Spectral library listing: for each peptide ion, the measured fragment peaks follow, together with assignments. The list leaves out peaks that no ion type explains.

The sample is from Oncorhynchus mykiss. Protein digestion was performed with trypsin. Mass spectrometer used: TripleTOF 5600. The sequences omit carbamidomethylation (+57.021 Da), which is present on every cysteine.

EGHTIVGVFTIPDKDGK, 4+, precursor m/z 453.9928
204.1346 [8] [y2]
306.1190 [8] [b3-H2O]
407.1706 [21] [b4-H2O]
425.1767 [10] [b4]
447.2517 [9] [y4]
456.2079 [21] [internal-PDKD]
538.2619 [11] [b5]
641.3241 [11] [y6-H2O]
659.3326 [100] [y6]
676.3394 [19] [b7-H2O]
694.3494 [11] [b7]
772.4166 [11] [y7]
793.4183 [19] [b8]
1020.5309 [10] [y9]
Match confidence: secure